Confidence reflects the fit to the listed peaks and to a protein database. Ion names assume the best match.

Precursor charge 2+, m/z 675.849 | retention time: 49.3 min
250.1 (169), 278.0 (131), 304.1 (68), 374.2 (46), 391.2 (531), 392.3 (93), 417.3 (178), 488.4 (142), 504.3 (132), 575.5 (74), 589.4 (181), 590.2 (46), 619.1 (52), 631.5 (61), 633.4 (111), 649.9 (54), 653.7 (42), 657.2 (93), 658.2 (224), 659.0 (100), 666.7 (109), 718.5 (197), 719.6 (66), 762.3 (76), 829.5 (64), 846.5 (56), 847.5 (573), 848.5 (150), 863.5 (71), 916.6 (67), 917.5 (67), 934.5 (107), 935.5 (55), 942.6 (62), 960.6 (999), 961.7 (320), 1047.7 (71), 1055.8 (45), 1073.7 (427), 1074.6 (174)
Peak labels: a2+ (250.1), b2+ (278.0), y2+ (304.1), b3-NH3+ (374.2), b3+ (391.2), b3+ M+1 (392.3), y3+ (417.3), y4+ (488.4), b4+ (504.3), y5+ (589.4), y5+ M+1 (590.2), y10++ (619.1), b5+ (633.4), prec-H2O++ (666.7), y6+ (718.5), y6+ M+1 (719.6), b6+ (762.3), y7-H2O+ (829.5), b7-NH3+ (846.5), y7+ (847.5), y7+ M+1 (848.5), b7+ (863.5), b8-H2O+ (916.6), b8+ (934.5), b8+ M+1 (935.5), y8-H2O+ (942.6), y8+ (960.6), y8+ M+1 (961.7), b9+ (1047.7), y9+ (1073.7), y9+ M+1 (1074.6)
Interpretation: NYIIEETAIER
ID confidence: 99%
Modified residues: none; Calculated monoisotopic mass: 1349.6827 Da; Share of listed intensity explained: 88%; Protein: Uncharacterized protein (SAMN02745229_00017, A0A1M5PKH6); Measured neutral mass: 1349.683 Da; Stretches of unproven order: E10-R11

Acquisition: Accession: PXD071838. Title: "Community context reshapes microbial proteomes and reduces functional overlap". Protease: trypsin. Note that fragmentation was by CID. Fragment masses are of low resolution, good to about 0.5 m/z.